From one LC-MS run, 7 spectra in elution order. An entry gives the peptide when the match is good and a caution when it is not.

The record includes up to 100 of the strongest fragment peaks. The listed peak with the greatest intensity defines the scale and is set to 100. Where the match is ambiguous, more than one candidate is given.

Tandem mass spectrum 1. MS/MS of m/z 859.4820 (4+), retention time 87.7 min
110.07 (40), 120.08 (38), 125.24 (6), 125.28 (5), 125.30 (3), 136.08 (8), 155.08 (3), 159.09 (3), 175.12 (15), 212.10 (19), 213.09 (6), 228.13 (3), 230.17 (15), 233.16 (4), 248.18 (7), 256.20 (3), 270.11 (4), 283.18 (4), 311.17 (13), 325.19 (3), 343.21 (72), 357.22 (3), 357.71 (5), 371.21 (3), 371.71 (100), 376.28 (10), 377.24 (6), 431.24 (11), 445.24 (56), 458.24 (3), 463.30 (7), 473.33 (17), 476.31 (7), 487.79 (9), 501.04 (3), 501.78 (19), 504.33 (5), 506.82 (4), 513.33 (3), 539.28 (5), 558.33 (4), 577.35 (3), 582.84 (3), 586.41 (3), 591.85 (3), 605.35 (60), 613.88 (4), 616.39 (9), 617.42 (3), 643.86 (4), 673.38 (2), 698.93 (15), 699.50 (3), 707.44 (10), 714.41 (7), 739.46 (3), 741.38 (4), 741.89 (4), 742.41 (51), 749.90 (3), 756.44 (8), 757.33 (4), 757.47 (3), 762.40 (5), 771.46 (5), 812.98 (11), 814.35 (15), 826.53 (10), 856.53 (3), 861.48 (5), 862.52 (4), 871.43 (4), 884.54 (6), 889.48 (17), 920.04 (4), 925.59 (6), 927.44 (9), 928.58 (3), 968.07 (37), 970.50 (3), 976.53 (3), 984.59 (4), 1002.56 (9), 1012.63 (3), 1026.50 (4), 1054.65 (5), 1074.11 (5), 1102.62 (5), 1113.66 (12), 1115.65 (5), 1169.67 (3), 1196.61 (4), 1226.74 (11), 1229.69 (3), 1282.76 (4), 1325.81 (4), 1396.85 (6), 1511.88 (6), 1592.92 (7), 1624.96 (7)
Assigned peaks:
- y1, 175.12
- y3, 343.21
- y4, 458.24
- y6, 928.58
- y8, 1113.66
- y9, 1226.74
- y9 2+, 613.88
- y10, 1325.81
- y11, 1396.85
- y11 2+, 698.93
- y12, 1511.88
- y12 2+, 756.44
- y13, 1624.96
- y13 2+, 812.98
- y14 2+, 862.52
- y16 2+, 968.07
- y18 2+, 1074.11
- y19 2+, 1102.62
- b1, 377.24
- b2, 476.31
- b3, 605.35
- b4, 742.41
- b4 2+, 371.71
- b5, 889.48
- b5 2+, 445.24
- b6, 1002.56
- b6 2+, 501.78
- b7, 1115.65
- b7 2+, 558.33
- b8, 1229.69
- b9 2+, 643.86
- b11 2+, 749.90
- b11-NH3 2+, 741.38
- a3, 577.35
- a4, 714.41
- a5, 861.48
- internal GP, 155.08
- internal PN, 212.10
- internal PD, 213.09
- internal LN, 228.13
- internal GPD, 270.11
- internal PNV, 311.17
- internal PNVLD, 539.28
- immonium H, 110.07
- immonium F, 120.08
- cleaved tag, 230.17
- b11-NH3 2+ isotope, 741.89
Leading candidate: [TMT6plex]-FVEHFILNGPDPNVLDAVLGQLK[TMT6plex]DPAR selected as M+2
Estimated probability: 99%

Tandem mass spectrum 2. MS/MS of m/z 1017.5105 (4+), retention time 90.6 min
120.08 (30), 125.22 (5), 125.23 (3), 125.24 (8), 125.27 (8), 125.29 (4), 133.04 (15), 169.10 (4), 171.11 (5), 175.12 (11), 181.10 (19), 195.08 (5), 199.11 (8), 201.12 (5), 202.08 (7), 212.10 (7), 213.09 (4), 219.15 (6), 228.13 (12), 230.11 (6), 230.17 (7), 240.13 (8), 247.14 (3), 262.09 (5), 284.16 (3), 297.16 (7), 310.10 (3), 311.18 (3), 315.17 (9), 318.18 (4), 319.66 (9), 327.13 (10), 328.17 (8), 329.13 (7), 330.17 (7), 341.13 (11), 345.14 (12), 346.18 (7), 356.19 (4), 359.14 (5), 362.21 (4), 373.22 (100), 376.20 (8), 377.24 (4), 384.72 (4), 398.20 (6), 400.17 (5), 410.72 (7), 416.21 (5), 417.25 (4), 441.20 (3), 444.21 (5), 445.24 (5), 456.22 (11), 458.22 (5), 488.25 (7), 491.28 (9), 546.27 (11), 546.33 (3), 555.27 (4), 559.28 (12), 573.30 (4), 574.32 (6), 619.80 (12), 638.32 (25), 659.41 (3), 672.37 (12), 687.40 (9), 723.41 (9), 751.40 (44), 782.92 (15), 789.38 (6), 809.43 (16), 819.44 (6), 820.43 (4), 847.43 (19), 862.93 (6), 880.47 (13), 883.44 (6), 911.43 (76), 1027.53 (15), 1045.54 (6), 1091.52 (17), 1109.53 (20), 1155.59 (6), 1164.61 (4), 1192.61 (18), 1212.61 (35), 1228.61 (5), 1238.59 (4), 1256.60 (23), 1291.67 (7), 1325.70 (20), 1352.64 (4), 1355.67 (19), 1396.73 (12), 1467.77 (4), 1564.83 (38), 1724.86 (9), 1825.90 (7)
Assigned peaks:
- y1, 175.12
- y3, 373.22
- y4, 488.25
- y5, 559.28
- y6, 672.37
- y7, 809.43
- y8, 880.47
- y9, 1027.53
- y10, 1155.59
- y11, 1212.61
- y12, 1325.70
- y13, 1396.73
- y14, 1467.77
- y15, 1564.83
- y15 2+, 782.92
- y16, 1724.86
- y16 2+, 862.93
- y17, 1825.90
- b1, 377.24
- b2, 491.28
- b3, 638.32
- b4, 751.40
- b5, 911.43
- b7, 1109.53
- b8, 1256.60
- b9, 1355.67
- y3-NH3, 356.19
- b3-CH4SO, 574.32
- b4-CH4SO, 687.40
- b5-CH4SO, 847.43
- b7-CH4SO, 1045.54
- b7-H2O, 1091.52
- b8-CH4SO, 1192.61
- b8-H2O, 1238.59
- b9-CH4SO, 1291.67
- a4, 723.41
- a5, 883.44
- a8, 1228.61
- internal PA, 169.10
- internal LG, 171.11
- internal PT-H2O, 181.10
- internal PT, 199.11
- internal SL, 201.12
- internal NS, 202.08
- internal QT-H2O, 212.10
- internal DP, 213.09
- internal FV-CO, 219.15
- internal VQ, 228.13
- internal QT, 230.11
- internal PAA, 240.13
- internal FV, 247.14
- internal NM[Oxidation], 262.09
- internal INS-H2O, 297.16
- internal INS, 315.17
- internal QTD-H2O, 327.13
- internal PTF-H2O, 328.17
- internal C[Carbamidomethyl]PA, 329.13
- internal TDI, 330.17
- internal C[Carbamidomethyl]PT-H2O, 341.13
- internal QTD, 345.14
- internal PTF, 346.18
- internal C[Carbamidomethyl]PT, 359.14
- internal C[Carbamidomethyl]PAA, 400.17
- internal NSLT, 416.21
- internal VQTD, 444.21
- internal PTFV, 445.24
- internal QTDI, 458.22
- internal PTFVQ, 573.30
- immonium F, 120.08
- immonium C(cam), 133.04
- cleaved tag, 230.17
Leading candidate: [TMT6plex]-FNM[Oxidation]IC[Carbamidomethyl]PTFVQTDIINSLTC[Carbamidomethyl]PAALGQFAHLADPTR selected as M+2
Estimated probability: 80%
Runners-up: [TMT6plex]-FNM[Oxidation]IC[Carbamidomethyl]PTFVQTDIIN[Deamidated]SLTC[Carbamidomethyl]PAALGQFAHLADPTR selected as M+1 15%; [TMT6plex]-FNM[Oxidation]IC[Carbamidomethyl]PTFVQ[Deamidated]TDIINSLTC[Carbamidomethyl]PAALGQFAHLADPTR selected as M+1 5%

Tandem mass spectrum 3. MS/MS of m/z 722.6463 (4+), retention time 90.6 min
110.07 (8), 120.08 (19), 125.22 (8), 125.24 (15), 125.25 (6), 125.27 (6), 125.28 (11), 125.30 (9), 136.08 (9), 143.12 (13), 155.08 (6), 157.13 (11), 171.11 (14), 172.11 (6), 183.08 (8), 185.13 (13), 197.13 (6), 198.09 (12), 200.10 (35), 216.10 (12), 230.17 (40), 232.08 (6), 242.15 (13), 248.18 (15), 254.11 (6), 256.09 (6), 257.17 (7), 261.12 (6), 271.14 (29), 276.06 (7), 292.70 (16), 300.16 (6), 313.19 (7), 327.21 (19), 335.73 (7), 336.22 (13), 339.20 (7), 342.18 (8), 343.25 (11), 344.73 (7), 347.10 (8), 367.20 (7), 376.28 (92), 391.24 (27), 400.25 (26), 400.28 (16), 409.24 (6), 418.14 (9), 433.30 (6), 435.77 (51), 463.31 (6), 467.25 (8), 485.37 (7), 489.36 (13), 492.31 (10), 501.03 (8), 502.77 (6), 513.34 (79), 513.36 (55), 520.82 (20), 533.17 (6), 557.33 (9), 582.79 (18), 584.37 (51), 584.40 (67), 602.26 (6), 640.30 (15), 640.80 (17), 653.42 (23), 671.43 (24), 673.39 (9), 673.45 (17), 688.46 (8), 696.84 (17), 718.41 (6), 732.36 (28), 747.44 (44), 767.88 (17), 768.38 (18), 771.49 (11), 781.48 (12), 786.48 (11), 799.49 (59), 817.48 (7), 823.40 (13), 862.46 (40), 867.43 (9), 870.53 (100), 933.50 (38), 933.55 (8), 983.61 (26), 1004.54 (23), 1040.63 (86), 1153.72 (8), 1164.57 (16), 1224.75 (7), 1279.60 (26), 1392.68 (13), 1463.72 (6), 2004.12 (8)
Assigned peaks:
- y1, 376.28
- y2, 513.34
- y2 2+, 257.17
- y3, 584.37
- y4, 747.44
- y5, 862.46
- y6, 933.50
- y6 2+, 467.25
- y7, 1004.54
- y7 2+, 502.77
- y8, 1164.57
- y8 2+, 582.79
- y9, 1279.60
- y9 2+, 640.30
- y10, 1392.68
- y10 2+, 696.84
- y11, 1463.72
- y11 2+, 732.36
- y12 2+, 767.88
- y14 2+, 867.43
- b1, 343.25
- b2, 400.28
- b3, 513.36
- b4, 584.40
- b5, 671.43
- b6, 799.49
- b7, 870.53
- b8, 983.61
- b9, 1040.63
- b10, 1153.72
- b11, 1224.75
- y13-NH3 2+, 823.40
- b5-H2O, 653.42
- b6-H2O, 781.48
- a3, 485.37
- a6, 771.49
- internal GI-CO, 143.12
- internal IA-CO, 157.13
- internal GI, 171.11
- internal QA-CO, 172.11
- internal IA, 185.13
- internal SQ-H2O, 198.09
- internal QA, 200.10
- internal SQ, 216.10
- internal C[Carbamidomethyl]A, 232.08
- internal GIA, 242.15
- internal AQA, 271.14
- internal DC[Carbamidomethyl], 276.06
- internal ALD, 300.16
- internal QAL, 313.19
- internal AQAA, 342.18
- internal DC[Carbamidomethyl]A, 347.10
- internal DC[Carbamidomethyl]AA, 418.14
- immonium H, 110.07
- immonium Y, 136.08
- cleaved tag, 230.17
- y9 2+ isotope, 640.80
- y12 2+ isotope, 768.38
Leading candidate: [TMT6plex]-IGIASQALGIAQAALDC[Carbamidomethyl]AADYAHK[TMT6plex] selected as M+1
Estimated probability: 99%

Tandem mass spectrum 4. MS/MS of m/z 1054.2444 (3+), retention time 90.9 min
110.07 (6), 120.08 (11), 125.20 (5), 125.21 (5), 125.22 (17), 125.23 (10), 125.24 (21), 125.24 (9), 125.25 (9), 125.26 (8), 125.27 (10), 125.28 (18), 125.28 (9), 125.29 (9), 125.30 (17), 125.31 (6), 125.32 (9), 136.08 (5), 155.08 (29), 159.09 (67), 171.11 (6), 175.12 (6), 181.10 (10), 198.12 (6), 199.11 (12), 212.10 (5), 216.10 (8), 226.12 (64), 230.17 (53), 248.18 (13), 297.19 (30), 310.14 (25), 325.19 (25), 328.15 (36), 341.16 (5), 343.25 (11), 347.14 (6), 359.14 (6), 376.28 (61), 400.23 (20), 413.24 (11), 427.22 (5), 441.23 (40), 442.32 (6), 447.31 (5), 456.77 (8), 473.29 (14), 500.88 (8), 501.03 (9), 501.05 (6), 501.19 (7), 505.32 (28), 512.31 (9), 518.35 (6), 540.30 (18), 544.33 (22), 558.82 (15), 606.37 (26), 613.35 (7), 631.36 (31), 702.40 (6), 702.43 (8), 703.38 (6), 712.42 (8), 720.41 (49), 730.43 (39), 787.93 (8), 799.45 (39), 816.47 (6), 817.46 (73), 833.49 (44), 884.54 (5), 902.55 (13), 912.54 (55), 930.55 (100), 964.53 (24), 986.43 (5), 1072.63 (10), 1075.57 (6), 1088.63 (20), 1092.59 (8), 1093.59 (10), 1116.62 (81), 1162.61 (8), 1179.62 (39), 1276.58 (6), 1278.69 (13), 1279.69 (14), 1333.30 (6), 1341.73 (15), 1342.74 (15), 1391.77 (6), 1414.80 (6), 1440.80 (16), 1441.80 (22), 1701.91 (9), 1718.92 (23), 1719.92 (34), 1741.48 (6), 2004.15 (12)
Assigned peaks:
- y1, 376.28
- y2, 505.32
- y3, 606.37
- y4, 720.41
- y5, 833.49
- y6, 964.53
- y7, 1092.59
- y8, 1179.62
- y9, 1278.69
- y10, 1391.77
- y13, 1718.92
- b3, 473.29
- b4, 544.33
- b5, 631.36
- b6, 730.43
- b7, 817.46
- b8, 930.55
- b9, 1116.62
- b12, 1341.73
- b13, 1440.80
- y4-H2O, 702.40
- y4-NH3, 703.38
- y5-NH3, 816.47
- y7-NH3, 1075.57
- y8-NH3, 1162.61
- b5-H2O, 613.35
- b6-H2O, 712.42
- b7-H2O, 799.45
- b8-H2O, 912.54
- a6, 702.43
- a8, 902.55
- a9, 1088.63
- internal PG, 155.08
- internal VA, 171.11
- internal PT-H2O, 181.10
- internal PT, 199.11
- internal SQ, 216.10
- internal PGA, 226.12
- internal PTE-H2O, 310.14
- internal PGAV, 325.19
- internal PTE, 328.15
- internal WPG, 341.16
- internal SQM, 347.14
- internal VPTE, 427.22
- internal PTEL, 441.23
- internal PTELV, 540.30
- immonium W, 159.09
- cleaved tag, 230.17
- y7 isotope, 1093.59
- y9 isotope, 1279.69
- b12 isotope, 1342.74
- b13 isotope, 1441.80
- y13 isotope, 1719.92
Leading candidate: [TMT6plex]-SGVASVSLWPGAVPTELVSQMLNTEK[TMT6plex] selected as M+2
Estimated probability: 99%

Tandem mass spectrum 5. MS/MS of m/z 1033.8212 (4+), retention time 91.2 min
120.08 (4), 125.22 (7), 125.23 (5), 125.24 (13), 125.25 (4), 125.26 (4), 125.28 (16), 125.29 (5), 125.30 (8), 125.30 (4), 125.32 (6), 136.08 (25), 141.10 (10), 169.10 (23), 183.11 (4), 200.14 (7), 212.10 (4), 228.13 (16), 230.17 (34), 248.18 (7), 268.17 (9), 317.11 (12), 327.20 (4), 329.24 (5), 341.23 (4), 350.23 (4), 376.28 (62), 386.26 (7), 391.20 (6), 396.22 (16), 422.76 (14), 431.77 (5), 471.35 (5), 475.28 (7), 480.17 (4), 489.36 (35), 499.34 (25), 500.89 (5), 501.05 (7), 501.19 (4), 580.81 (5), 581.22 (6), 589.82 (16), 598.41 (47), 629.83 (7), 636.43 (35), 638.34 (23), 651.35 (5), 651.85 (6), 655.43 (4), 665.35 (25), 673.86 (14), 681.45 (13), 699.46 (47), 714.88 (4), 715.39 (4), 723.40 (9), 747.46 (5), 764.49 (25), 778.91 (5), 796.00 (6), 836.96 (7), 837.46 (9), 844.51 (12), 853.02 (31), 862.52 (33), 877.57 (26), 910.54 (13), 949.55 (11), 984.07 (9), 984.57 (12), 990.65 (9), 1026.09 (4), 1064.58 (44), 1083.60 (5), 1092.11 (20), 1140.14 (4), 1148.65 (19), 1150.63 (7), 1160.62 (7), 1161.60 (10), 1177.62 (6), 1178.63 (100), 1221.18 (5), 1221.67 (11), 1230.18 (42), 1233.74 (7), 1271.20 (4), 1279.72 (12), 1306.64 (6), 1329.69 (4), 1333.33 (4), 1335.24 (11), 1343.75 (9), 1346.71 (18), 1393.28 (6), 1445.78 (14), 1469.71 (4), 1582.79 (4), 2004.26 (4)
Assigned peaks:
- y1, 376.28
- y2, 489.36
- y3, 636.43
- y4, 764.49
- y5, 877.57
- y6, 990.65
- y8, 1233.74
- y9 2+, 796.00
- y10 2+, 853.02
- y11 2+, 910.54
- y12 2+, 984.07
- y14 2+, 1092.11
- y15 2+, 1148.65
- y16 2+, 1230.18
- y17 2+, 1279.72
- y18 2+, 1343.75
- y19 2+, 1393.28
- b1, 329.24
- b2, 386.26
- b3, 499.34
- b4, 598.41
- b5, 699.46
- b6, 862.52
- b7, 949.55
- b8, 1064.58
- b9, 1178.63
- b11, 1346.71
- b12, 1445.78
- y4-NH3, 747.46
- y13-NH3 2+, 1026.09
- y14-NH3 2+, 1083.60
- y15-NH3 2+, 1140.14
- y16-H2O 2+, 1221.18
- y16-NH3 2+, 1221.67
- y17-NH3 2+, 1271.20
- y18-NH3 2+, 1335.24
- b5-H2O, 681.45
- b6-H2O, 844.51
- b9-H2O, 1160.62
- b9-NH3, 1161.60
- b11-NH3, 1329.69
- a3, 471.35
- a9, 1150.63
- internal PA-CO, 141.10
- internal PA, 169.10
- internal VQ-CO, 200.14
- internal NP, 212.10
- internal VQ, 228.13
- internal PAV, 268.17
- internal SDN, 317.11
- internal VQV, 327.20
- internal QVY, 391.20
- internal PAVQ, 396.22
- internal YSDN, 480.17
- immonium F, 120.08
- immonium Y, 136.08
- cleaved tag, 230.17
- y12 2+ isotope, 984.57
Leading candidate: [TMT6plex]-VGIVTYSDNPAVQVYLDTFDNK[TMT6plex]NEILQFIK[TMT6plex] selected as M+1
Estimated probability: 99%

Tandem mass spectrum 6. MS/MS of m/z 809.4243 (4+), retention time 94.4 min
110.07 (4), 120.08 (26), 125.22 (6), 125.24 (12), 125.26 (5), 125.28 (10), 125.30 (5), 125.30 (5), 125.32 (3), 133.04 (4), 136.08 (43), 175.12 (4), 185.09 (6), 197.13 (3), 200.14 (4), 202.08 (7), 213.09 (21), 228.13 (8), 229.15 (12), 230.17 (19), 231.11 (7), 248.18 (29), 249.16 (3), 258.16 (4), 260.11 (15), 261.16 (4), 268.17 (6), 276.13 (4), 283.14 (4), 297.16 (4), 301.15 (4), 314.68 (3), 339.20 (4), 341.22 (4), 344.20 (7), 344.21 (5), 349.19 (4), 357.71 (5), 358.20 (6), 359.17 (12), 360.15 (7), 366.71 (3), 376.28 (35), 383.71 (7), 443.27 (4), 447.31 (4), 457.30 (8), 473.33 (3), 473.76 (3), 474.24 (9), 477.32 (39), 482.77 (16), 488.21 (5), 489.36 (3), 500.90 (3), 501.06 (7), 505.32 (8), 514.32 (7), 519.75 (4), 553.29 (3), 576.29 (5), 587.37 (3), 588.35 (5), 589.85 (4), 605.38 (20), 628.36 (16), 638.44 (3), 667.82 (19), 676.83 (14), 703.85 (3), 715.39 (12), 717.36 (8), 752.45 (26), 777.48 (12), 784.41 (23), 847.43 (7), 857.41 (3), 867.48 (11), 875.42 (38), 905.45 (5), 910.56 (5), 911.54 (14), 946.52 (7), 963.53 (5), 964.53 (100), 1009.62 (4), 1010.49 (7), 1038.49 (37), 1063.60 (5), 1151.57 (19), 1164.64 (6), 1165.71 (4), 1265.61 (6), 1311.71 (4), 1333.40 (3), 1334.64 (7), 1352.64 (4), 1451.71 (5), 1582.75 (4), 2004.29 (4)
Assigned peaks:
- y1, 376.28
- y2, 477.32
- y3, 605.38
- y4, 752.45
- y5, 867.48
- y6, 964.53
- y6 2+, 482.77
- y7, 1063.60
- y8, 1164.64
- y9, 1311.71
- b1, 344.21
- b2, 457.30
- b3, 514.32
- b4, 628.36
- b5, 715.39
- b6, 875.42
- b7, 1038.49
- b8, 1151.57
- b9, 1265.61
- b10, 1352.64
- b11, 1451.71
- b12, 1582.75
- y3-H2O, 587.37
- y3-NH3, 588.35
- y6-H2O, 946.52
- y6-H2O 2+, 473.76
- b6-H2O, 857.41
- b10-H2O, 1334.64
- a6, 847.43
- a7, 1010.49
- internal PD-CO, 185.09
- internal VP, 197.13
- internal LN-CO, 200.14
- internal NS, 202.08
- internal PD, 213.09
- internal LN, 228.13
- internal MQ, 260.11
- internal LF, 261.16
- internal FQ, 276.13
- internal NSV-H2O, 283.14
- internal NSV, 301.15
- internal QVL, 341.22
- internal VMQ, 359.17
- internal PDF, 360.15
- internal PDFQ, 488.21
- immonium F, 120.08
- immonium C(cam), 133.04
- immonium Y, 136.08
- cleaved tag, 230.17
Leading candidate: [TMT6plex]-NLGNSC[Carbamidomethyl]YLNSVMQVLFTVPDFQTK[TMT6plex] selected as M+1
Estimated probability: 99%

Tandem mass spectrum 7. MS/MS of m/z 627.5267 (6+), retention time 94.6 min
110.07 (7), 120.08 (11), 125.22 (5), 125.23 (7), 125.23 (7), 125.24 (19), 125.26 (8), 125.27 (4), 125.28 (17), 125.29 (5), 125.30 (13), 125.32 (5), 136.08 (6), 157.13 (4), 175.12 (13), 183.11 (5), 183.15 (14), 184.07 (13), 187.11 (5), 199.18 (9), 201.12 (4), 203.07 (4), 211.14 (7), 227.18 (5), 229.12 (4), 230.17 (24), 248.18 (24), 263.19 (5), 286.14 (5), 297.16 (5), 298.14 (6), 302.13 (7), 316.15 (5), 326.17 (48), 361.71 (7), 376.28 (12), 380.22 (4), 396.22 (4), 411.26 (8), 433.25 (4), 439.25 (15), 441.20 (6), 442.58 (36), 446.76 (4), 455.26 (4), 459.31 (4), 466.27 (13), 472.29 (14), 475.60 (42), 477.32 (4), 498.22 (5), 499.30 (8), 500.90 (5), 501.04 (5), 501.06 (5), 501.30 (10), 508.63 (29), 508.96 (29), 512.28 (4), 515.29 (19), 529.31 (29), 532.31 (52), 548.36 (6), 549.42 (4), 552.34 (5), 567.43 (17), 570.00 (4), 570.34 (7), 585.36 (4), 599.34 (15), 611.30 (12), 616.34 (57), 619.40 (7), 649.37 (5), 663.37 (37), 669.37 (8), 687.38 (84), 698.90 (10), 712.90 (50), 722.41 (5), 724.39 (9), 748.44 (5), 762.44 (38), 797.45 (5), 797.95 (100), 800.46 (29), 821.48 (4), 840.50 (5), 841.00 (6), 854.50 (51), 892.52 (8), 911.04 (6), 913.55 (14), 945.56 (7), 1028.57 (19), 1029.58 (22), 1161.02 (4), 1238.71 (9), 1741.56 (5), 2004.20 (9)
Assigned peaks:
- y1, 175.12
- y4, 472.29
- y5, 529.31
- y6, 616.34
- y7, 687.38
- y8, 800.46
- y9, 913.55
- y10, 1028.57
- y12, 1238.71
- b5, 585.36
- b6, 722.41
- b6 2+, 361.71
- b7, 821.48
- b8, 892.52
- b8 2+, 446.76
- b9, 1029.58
- b9 2+, 515.29
- b11 2+, 599.34
- b12 2+, 663.37
- b12 3+, 442.58
- b13 2+, 712.90
- b13 3+, 475.60
- b14 2+, 762.44
- b14 3+, 508.63
- b15 2+, 797.95
- b15 3+, 532.31
- b16 2+, 854.50
- b16 3+, 570.00
- b17 2+, 911.04
- y4-NH3, 455.26
- y5-NH3, 512.28
- y7-H2O, 669.37
- internal LS-H2O, 183.11
- internal PL-CO, 183.15
- internal LI-CO, 199.18
- internal LS, 201.12
- internal SD, 203.07
- internal PL, 211.14
- internal LI, 227.18
- internal LD, 229.12
- internal IGD, 286.14
- internal PAQ, 297.16
- internal LSD-H2O, 298.14
- internal SDV, 302.13
- internal LSD, 316.15
- internal DPL, 326.17
- internal PAQV, 396.22
- internal PLDL, 439.25
- internal DPLD, 441.20
- internal PLDLI, 552.34
- immonium H, 110.07
- cleaved tag, 230.17
- b14 3+ isotope, 508.96
- b16 3+ isotope, 570.34
Leading candidate: [TMT6plex]-GGGLAHVAHPAQVVALILSDVIGDPLDLIASGPTVR selected as M+2
Estimated probability: 98%

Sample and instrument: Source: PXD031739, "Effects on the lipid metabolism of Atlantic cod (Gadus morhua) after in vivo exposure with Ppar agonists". The sample was obtained from Gadus morhua. The sample: material: liver. Proteins were subjected to digestion with trypsin. For these measurements the instrument was Q Exactive and fragmentation was done by HCD.